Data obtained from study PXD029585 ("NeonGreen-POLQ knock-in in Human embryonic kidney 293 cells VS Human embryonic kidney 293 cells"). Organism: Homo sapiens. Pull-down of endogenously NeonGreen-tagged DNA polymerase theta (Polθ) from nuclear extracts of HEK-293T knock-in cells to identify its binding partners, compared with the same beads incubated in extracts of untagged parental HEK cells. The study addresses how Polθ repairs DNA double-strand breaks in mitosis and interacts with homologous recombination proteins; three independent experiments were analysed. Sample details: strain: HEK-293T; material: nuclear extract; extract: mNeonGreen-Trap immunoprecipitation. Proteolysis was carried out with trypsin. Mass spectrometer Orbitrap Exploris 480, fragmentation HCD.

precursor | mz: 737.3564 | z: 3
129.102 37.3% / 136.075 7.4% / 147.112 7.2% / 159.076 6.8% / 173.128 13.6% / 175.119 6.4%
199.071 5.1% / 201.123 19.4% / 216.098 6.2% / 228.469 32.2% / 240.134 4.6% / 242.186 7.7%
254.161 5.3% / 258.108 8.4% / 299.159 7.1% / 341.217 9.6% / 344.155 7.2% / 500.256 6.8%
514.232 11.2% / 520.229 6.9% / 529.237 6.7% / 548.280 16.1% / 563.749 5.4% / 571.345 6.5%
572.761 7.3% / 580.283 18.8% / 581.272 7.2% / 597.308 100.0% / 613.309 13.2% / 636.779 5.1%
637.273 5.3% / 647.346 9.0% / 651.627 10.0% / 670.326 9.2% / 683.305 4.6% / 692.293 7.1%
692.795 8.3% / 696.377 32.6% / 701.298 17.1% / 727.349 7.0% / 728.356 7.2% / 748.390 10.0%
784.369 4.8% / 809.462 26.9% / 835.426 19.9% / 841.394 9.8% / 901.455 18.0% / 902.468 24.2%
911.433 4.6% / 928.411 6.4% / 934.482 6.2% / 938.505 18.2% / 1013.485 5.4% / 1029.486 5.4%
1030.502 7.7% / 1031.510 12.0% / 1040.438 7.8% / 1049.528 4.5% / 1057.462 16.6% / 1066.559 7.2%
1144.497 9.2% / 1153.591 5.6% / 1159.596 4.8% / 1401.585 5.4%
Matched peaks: 344.155 (y4) | 500.256 (y5 +R) | 597.308 (y6 +P) | 299.159 (y6(2+)) | 696.377 (y7 +V) | 809.462 (y8 +L) | 938.505 (y9 +E) | 1066.559 (y10 +Q) | 1153.591 (y11 +S) | 514.232 (b4) | 613.309 (b5 +V) | 670.326 (b6 +G) | 727.349 (b7 +G) | 784.369 (b8 +G) | 841.394 (b9 +G) | 928.411 (b10 +S) | 1057.462 (b11 +E) | 529.237 (b11(2+)) | 1144.497 (b12 +S) | 636.779 (b13(2+) +Q) | 1401.585 (b14 +E) | 701.298 (b14(2+)) | 580.283 (y6-17) | 1049.528 (y10-17) | 1040.438 (b11-17) | 520.229 (b11-18(2+)) | 563.749 (b12-18(2+)) | 692.293 (b14-18(2+)) | 692.795 (b14-17(2+)) | 1030.502 (b21-18(2+)) | 216.098 (internal SQ) | 254.161 (internal PR) | 258.108 (internal QE)
Best candidate: QRNDVGGGGSESQELVPRPGGN 0.99
Modifications: none; Formula: C88H144N32O35; Precursor mass error: +0.1 ppm; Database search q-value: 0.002; Protein match: Smad nuclear-interacting protein 1 (SNIP1, Q8TAD8); Location: 191-212; Specificity: one end was not made by the enzyme; Residues whose order the peaks leave open: Q1-D4, P19-N22